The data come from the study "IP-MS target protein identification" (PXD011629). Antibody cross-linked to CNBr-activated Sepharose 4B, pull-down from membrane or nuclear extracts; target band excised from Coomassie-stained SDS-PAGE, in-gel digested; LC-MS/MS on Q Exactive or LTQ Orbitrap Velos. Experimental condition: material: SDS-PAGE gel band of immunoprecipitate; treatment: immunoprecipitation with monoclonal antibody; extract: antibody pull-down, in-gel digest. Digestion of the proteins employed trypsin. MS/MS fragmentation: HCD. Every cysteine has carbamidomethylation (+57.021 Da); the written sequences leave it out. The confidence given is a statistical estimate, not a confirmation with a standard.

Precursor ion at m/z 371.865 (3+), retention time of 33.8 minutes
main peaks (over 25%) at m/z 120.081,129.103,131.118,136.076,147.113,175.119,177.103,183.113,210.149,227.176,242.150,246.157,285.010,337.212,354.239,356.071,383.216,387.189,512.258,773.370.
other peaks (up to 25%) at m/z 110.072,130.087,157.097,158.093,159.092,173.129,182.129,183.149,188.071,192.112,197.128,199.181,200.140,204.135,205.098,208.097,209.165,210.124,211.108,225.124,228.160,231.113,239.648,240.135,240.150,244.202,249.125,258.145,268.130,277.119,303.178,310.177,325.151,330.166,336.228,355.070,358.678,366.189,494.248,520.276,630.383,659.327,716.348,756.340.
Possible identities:
1) LQVGGFEHAR - 99%
Modifications: none; Formula: C49H76N16O14; Calculated monoisotopic mass: 1112.5727 Da; Bond coverage: 8 of 9; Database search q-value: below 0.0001; Taxon: Homo sapiens; Order taken from the database: L1-Q2
Assignments: H immonium at 110.072; F immonium at 120.081; internal VG-CO at 129.103; internal VG at 157.097; y1-NH3 at 158.093; y1 at 175.119; internal GF-CO at 177.103; y3^2+ at 192.112; internal GF at 205.098; b2-NH3 at 225.124; b2 at 242.150; y2 at 246.157; internal FE-CO at 249.125; internal FE at 277.119; y5^2+ at 330.166; y6^2+ at 358.678; precursor-NH3^3+ at 366.189; y3 at 383.216; y7^2+ at 387.189; y4-H2O at 494.248; y4 at 512.258; y5 at 659.327; y6 at 716.348; y7-NH3 at 756.340; y7 at 773.370